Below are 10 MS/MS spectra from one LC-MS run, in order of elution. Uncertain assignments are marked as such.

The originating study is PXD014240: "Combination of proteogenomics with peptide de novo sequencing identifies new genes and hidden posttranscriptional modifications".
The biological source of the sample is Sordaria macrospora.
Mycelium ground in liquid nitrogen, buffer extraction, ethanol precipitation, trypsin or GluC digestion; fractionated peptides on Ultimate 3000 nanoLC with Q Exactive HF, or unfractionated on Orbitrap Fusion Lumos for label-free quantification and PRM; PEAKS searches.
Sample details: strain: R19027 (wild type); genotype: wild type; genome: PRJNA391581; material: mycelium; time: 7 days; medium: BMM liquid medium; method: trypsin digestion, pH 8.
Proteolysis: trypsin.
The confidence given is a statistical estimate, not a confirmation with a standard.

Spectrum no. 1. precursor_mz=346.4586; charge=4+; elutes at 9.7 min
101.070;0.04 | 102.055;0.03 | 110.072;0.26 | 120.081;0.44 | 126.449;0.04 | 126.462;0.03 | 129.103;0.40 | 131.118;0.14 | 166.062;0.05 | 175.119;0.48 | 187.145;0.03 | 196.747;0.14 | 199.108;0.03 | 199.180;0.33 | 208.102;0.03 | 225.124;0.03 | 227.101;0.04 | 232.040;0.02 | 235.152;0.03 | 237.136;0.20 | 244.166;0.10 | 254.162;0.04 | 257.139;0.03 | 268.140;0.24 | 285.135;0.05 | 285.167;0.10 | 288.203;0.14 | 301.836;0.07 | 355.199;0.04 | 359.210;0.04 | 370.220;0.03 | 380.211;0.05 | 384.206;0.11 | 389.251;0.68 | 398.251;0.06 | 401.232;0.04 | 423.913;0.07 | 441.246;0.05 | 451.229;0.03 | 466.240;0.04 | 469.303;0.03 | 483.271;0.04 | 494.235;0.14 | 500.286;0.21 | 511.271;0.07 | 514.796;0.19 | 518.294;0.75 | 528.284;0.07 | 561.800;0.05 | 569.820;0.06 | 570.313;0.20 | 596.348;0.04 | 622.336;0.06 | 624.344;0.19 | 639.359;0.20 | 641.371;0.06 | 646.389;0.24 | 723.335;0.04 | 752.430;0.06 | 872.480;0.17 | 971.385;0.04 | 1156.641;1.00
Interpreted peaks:
175.119 → y1+
288.203 → y2+
389.251 → y3+
518.294 → y4+
646.389 → y5+
872.480 → y7+
514.796 → y8++
1156.641 → y9+
423.913 → y10+++
500.286 → y4-H2O+
569.820 → y9-H2O++
570.313 → y9-NH3++
199.180 → a2+
199.108 → internal PE-CO
227.101 → internal PE
254.162 → internal RP
285.167 → internal QR
355.199 → internal PEK
398.251 → internal LQR
101.070 → immonium Q
102.055 → immonium E
Best match: ILQRPEKETIR (confident)
Calculated mass: 1381.8041 Da
Source protein: 5-oxoprolinase (SMACR_03136, A0A8S8ZXX1)
Order not shown by the fragments: P5-E6

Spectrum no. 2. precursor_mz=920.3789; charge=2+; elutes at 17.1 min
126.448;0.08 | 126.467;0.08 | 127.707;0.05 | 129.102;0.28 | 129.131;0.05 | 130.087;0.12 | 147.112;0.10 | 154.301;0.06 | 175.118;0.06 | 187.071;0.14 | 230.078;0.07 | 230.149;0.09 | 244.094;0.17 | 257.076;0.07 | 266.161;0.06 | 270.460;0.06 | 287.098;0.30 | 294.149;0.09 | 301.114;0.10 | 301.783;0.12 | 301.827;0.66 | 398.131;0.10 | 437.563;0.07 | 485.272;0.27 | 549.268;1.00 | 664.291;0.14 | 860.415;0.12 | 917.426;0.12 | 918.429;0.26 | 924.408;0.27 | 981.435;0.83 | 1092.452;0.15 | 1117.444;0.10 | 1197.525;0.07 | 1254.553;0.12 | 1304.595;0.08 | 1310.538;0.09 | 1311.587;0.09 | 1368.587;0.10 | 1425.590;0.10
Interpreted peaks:
147.112 → y1+
294.149 → y2+
549.268 → y5+
664.291 → y6+
924.408 → y8+
981.435 → y9+
230.078 → b3+
287.098 → b4+
129.102 → y1-H2O+
130.087 → y1-NH3+
230.149 → y2-CH4SO+
485.272 → y5-CH4SO+
860.415 → y8-CH4SO+
1092.452 → y10-NH3+
398.131 → b5-H2O+
187.071 → internal GE
244.094 → internal GGE
301.114 → internal GGGE
Best match: DGGGEGGGGSQGPYDGPTM[Oxidation]K (fairly confident)
Calculated mass: 1838.7377 Da
Source protein: GYF domain-containing protein (SMACR_04188, A0A8S8ZHM6)
Order not shown by the fragments: D1-G3, E5-Q11, P13-Y14, G16-T18

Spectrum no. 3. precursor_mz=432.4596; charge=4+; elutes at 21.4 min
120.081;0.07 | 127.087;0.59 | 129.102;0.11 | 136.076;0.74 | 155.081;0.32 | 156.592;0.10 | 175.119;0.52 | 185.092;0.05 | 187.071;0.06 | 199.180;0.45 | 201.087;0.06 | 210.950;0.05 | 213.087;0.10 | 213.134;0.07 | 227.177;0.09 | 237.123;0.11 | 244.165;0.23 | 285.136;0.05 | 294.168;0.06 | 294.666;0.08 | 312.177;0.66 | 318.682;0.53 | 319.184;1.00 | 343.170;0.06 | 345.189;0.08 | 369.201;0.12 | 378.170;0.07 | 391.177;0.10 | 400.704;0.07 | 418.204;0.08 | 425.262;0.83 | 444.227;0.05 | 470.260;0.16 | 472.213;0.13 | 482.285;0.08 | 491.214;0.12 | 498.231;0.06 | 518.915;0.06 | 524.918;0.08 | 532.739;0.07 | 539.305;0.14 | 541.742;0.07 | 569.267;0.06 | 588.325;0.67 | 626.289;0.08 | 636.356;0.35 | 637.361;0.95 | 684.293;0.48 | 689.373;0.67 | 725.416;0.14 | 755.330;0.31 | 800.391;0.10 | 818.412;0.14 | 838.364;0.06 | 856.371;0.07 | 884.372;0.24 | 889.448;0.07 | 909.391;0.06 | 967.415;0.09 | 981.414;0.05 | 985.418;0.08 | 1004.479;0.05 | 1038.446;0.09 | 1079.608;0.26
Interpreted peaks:
175.119 → y1+
312.177 → y2+
156.592 → y2++
425.262 → y3+
213.134 → y3++
588.325 → y4+
294.666 → y4++
689.373 → y5+
345.189 → y5++
818.412 → y6+
889.448 → y7+
1004.479 → y8+
524.918 → y13+++
418.204 → y14++++
155.081 → b2+
626.289 → b6+
838.364 → b8+
1038.446 → b10+
294.168 → y2-H2O+
400.704 → y6-H2O++
127.087 → a2+
185.092 → internal PD-CO
187.071 → internal GE
201.087 → internal AE
213.087 → internal PD
343.170 → internal GER
472.213 → internal GERE
498.231 → internal REPD
569.267 → internal PGERE
136.076 → immonium Y
Best match: GPGEREPDAETYLHR (confident)
Calculated mass: 1725.8071 Da
Source protein: RNA helicase (SMACR_03227, A0A8S8ZZ79)
Order not shown by the fragments: G3-E6
Apparently also in the isolation window: LIPGIGHR (2+), giving b2+ 227.177, y3+ 369.201, y4+ 482.285, y5+ 539.305, y6+ 636.356

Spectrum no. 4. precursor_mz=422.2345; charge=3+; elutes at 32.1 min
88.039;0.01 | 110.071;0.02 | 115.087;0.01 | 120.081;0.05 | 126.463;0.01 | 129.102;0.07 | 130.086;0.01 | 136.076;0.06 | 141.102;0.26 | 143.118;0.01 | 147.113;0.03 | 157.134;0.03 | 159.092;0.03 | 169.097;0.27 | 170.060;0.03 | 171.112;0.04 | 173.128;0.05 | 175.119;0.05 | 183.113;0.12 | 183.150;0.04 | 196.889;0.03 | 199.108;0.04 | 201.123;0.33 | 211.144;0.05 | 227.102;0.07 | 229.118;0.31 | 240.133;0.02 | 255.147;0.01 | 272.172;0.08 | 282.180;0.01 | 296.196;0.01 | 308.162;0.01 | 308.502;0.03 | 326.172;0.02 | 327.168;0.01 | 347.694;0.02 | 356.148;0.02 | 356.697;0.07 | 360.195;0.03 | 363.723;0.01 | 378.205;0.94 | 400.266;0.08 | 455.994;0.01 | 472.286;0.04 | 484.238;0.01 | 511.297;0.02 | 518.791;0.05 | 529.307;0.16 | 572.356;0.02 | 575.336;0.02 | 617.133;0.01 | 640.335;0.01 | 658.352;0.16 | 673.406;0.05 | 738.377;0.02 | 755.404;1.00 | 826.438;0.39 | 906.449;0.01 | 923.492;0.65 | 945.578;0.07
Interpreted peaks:
175.119 → y1+
272.172 → y2+
400.266 → y3+
529.307 → y4+
658.352 → y5+
755.404 → y6+
378.205 → y6++
826.438 → y7+
923.492 → y8+
308.502 → y8+++
518.791 → y9++
229.118 → b2+
255.147 → y2-NH3+
511.297 → y4-H2O+
640.335 → y5-H2O+
738.377 → y6-NH3+
201.123 → a2+
141.102 → internal PA-CO
169.097 → internal PA
183.150 → internal LP-CO
199.108 → internal PE-CO
211.144 → internal LP
227.102 → internal PE
282.180 → internal LPA
326.172 → internal DLP
356.148 → internal PEE
484.238 → internal PEEK
88.039 → immonium D
Best match: LDLPAPEEKPR (confident)
Calculated mass: 1263.6823 Da
Source protein: Heat shock protein Hsp88 (SMACR_01721, A0A8S8ZYJ1)
Order not shown by the fragments: L1-D2

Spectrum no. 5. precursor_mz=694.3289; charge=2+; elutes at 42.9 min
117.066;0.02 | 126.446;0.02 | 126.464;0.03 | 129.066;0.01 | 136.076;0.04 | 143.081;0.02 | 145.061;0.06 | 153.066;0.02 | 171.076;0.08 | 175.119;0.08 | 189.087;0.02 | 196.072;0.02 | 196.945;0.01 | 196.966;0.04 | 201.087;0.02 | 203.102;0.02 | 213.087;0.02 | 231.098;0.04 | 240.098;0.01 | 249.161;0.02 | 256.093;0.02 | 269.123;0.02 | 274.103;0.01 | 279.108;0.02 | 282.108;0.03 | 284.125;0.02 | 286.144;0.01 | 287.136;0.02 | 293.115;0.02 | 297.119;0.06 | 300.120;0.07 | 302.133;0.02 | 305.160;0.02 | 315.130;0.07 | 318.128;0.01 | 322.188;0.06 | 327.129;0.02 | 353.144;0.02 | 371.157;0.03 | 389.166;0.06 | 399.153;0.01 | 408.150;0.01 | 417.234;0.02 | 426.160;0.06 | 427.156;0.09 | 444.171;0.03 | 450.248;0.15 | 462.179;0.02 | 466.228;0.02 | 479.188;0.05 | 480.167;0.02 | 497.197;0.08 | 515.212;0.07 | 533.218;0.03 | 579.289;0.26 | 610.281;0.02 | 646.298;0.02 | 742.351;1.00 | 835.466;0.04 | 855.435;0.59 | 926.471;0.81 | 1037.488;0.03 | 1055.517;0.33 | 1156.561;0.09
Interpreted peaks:
175.119 → y1+
322.188 → y2+
450.248 → y3+
579.289 → y4+
742.351 → y5+
855.435 → y6+
926.471 → y7+
1055.517 → y8+
1156.561 → y9+
145.061 → b2+
462.179 → b5+
533.218 → b6+
646.298 → b7+
305.160 → y2-NH3+
1037.488 → y8-H2O+
315.130 → b4-H2O+
444.171 → b5-H2O+
515.212 → b6-H2O+
117.066 → a2+
171.076 → internal ST-H2O
189.087 → internal ST
201.087 → internal EA
203.102 → internal TE-CO
213.087 → internal TE-H2O
231.098 → internal TE
284.125 → internal TEA-H2O
293.115 → internal YE
300.120 → internal STE-H2O
302.133 → internal TEA
318.128 → internal STE
389.166 → internal STEA
136.076 → immonium Y
Best match: GSSTEAIYEQFR (confident)
Calculated mass: 1386.6416 Da
Source protein: Cystathionine gamma-synthase (SMACR_09398, A0A8S8ZEG7)
Order not shown by the fragments: G1-S2

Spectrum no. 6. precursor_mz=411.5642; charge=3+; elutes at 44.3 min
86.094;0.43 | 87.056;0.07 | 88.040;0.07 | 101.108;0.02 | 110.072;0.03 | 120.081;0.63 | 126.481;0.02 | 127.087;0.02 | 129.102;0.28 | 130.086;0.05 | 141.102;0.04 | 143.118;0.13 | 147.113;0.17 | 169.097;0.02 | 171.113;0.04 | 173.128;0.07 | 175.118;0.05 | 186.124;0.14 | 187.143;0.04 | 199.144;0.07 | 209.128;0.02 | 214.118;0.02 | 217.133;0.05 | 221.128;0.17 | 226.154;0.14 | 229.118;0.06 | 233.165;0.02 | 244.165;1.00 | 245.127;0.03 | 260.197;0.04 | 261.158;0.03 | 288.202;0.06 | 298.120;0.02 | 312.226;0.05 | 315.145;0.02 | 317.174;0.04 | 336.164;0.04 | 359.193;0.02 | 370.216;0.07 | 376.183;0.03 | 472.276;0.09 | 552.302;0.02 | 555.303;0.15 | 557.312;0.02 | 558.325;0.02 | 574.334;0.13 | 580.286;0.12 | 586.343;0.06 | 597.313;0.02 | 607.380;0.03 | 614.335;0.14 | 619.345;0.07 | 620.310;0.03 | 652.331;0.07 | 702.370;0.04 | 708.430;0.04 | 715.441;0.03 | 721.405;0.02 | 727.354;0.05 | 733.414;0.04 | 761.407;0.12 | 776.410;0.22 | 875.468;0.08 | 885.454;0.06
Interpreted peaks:
147.113 → y1+
244.165 → y2+
359.193 → y3+
472.276 → y4+
619.345 → y5+
214.118 → b2+
370.216 → b3+
614.335 → b5+
761.407 → b6+
129.102 → y1-H2O+
130.086 → y1-NH3+
226.154 → y2-H2O+
597.313 → b5-NH3+
87.056 → a1+
186.124 → a2+
586.343 → a5+
733.414 → a6+
217.133 → internal PF-CO
229.118 → internal LD
233.165 → internal FL-CO
245.127 → internal PF
261.158 → internal FL
376.183 → internal FLD
620.310 → internal PFFLD
86.094 → immonium L/I
88.040 → immonium D
101.108 → immonium K
120.081 → immonium F
Best match: NVRPFFLDPK (confident)
Calculated mass: 1231.6713 Da
Source protein: Lysophospholipid acyltransferase (SMACR_05367, A0A8S8ZQA6)
Order not shown by the fragments: N1-V2, P4-F5

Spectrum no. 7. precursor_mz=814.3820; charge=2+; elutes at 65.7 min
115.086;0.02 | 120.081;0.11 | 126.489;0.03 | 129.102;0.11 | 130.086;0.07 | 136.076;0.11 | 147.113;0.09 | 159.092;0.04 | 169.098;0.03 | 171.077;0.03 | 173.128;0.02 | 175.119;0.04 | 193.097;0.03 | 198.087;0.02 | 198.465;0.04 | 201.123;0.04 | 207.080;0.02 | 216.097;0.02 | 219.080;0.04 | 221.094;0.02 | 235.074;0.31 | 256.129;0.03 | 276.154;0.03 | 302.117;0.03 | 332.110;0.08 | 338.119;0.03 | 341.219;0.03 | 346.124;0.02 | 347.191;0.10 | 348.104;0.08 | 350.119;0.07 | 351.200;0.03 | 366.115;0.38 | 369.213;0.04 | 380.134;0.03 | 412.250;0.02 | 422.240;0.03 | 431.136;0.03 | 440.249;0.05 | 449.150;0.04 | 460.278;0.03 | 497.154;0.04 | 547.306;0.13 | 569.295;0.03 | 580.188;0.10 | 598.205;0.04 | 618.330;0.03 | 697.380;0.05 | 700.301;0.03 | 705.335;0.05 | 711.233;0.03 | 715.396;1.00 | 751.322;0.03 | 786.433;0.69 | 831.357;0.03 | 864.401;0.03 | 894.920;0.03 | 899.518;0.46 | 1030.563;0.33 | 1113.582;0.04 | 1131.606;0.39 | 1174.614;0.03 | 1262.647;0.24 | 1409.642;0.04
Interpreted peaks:
147.113 → y1+
276.154 → y2+
347.191 → y3+
460.278 → y4+
547.306 → y5+
715.396 → y7+
786.433 → y8+
899.518 → y9+
1030.563 → y10+
1131.606 → y11+
1262.647 → y12+
235.074 → b2+
366.115 → b3+
497.154 → b4+
598.205 → b5+
129.102 → y1-H2O+
130.086 → y1-NH3+
697.380 → y7-H2O+
171.077 → b2-CH4SO+
302.117 → b3-CH4SO+
348.104 → b3-H2O+
580.188 → b5-H2O+
711.233 → b6-H2O+
207.080 → a2+
338.119 → a3+
169.098 → internal AP
173.128 → internal SL-CO
201.123 → internal SL
219.080 → internal SM
256.129 → internal PAS
332.110 → internal SMM-H2O
350.119 → internal SMM
369.213 → internal PASL
440.249 → internal PASLA
569.295 → internal PASLAE
Best match: M[Oxidation]SMMTMLAPASLAEK (leaning); or MSM[Oxidation]MTMLAPASLAEK (doubtful)
Too few site-determining ions to place the modification firmly.
Source protein: 5'-deoxynucleotidase (SMACR_01136, A0A8S8ZU13)

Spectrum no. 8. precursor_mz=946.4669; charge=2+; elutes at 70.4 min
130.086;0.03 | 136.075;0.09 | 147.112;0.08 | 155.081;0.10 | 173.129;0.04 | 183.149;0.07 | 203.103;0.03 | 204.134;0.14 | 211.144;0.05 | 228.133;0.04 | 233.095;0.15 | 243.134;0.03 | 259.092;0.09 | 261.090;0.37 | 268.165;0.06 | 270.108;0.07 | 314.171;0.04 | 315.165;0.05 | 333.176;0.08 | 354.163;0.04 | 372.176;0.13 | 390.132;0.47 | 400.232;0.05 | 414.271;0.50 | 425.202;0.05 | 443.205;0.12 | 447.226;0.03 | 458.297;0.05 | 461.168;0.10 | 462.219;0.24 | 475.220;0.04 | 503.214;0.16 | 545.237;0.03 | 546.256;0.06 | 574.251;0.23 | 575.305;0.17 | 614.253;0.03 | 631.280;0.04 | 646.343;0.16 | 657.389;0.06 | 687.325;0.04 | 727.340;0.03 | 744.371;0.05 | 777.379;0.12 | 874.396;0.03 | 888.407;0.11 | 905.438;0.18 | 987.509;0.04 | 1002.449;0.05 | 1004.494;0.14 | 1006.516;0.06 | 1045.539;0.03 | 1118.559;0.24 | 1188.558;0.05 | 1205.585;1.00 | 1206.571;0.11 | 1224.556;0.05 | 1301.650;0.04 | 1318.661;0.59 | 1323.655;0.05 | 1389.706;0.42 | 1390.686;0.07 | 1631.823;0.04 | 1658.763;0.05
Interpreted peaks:
147.112 → y1+
204.134 → y2+
333.176 → y3+
462.219 → y4+
575.305 → y5+
646.343 → y6+
777.379 → y7+
905.438 → y8+
1004.494 → y9+
1118.559 → y10+
1205.585 → y11+
1318.661 → y12+
1389.706 → y13+
1631.823 → y15+
261.090 → b2+
390.132 → b3+
503.214 → b4+
574.251 → b5+
888.407 → b8+
130.086 → y1-NH3+
315.165 → y3-H2O+
1188.558 → y11-NH3+
1301.650 → y12-NH3+
233.095 → a2+
475.220 → a4+
546.256 → a5+
228.133 → internal VQ
243.134 → internal EL
259.092 → internal EE
314.171 → internal ELA
354.163 → internal EEL-H2O
372.176 → internal EEL
Best match: MEELAISNVQMAIEEGK (fairly confident)
Calculated mass: 1890.9067 Da
Source protein: Glyoxylate reductase (SMACR_03031, A0A8S8ZVV4)
Order not shown by the fragments: M1-E2

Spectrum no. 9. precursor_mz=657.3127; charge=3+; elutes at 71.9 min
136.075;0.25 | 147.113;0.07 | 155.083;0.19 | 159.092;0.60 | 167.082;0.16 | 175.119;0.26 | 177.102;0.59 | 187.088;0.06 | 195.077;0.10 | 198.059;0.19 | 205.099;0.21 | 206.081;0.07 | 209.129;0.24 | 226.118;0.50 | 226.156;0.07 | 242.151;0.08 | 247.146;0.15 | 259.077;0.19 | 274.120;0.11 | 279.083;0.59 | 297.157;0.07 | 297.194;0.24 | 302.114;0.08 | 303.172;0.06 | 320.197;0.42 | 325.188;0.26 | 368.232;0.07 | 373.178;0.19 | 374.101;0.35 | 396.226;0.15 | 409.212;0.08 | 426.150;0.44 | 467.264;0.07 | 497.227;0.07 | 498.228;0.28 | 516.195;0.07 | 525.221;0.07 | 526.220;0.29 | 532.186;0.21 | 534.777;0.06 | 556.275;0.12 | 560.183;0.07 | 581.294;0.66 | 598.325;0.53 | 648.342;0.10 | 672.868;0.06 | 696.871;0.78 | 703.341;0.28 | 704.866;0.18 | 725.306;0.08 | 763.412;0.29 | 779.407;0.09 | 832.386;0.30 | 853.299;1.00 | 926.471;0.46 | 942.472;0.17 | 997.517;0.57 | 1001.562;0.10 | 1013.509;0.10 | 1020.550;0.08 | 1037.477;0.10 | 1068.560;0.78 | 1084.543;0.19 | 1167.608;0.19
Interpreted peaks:
175.119 → y1+
763.412 → y6+
926.471 → y7+
997.517 → y8+
1068.560 → y9+
534.777 → y9++
1167.608 → y10+
648.342 → y12++
696.871 → y13++
259.077 → b2-H2O+
374.101 → b3-H2O+
560.183 → b4-H2O+
226.118 → internal PGA
242.151 → internal AVA
325.188 → internal PGAV
396.226 → internal PGAVA
467.264 → internal PGAVAA
136.075 → immonium Y
159.092 → immonium W
Best match: EM[Oxidation]DWPGAVAAYSEMIKR (confident)
Calculated mass: 1968.9074 Da
Source protein: STI1 domain-containing protein (SMACR_01394, A0A8S8ZUE7)
Order not shown by the fragments: E1-W4, G6-A7, S12-K16

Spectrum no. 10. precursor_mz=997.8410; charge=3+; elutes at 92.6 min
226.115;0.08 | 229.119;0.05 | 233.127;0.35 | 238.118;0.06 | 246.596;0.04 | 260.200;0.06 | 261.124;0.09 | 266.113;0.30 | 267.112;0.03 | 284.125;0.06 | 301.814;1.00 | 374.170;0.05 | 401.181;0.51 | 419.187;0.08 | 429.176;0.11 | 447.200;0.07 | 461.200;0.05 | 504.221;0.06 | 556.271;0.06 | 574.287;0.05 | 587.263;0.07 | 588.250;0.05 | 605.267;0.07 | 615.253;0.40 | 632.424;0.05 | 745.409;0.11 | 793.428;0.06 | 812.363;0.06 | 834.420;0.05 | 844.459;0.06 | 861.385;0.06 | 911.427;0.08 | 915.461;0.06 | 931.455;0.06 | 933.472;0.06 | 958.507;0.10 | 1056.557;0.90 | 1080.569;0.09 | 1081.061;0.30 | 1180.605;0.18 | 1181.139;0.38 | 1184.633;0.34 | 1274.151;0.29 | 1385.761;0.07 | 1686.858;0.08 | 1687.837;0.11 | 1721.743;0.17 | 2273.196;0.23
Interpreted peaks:
260.200 → y2+
745.409 → y6+
1056.557 → y9+
1184.633 → y10+
1686.858 → y15+
284.125 → b3+
266.113 → b3-H2O+
429.176 → b4-H2O+
615.253 → b5-H2O+
447.200 → internal PYW
504.221 → internal GPYW
Best match: EGPYWSIMLEVSQSTVKPVDEENLLK (tentative)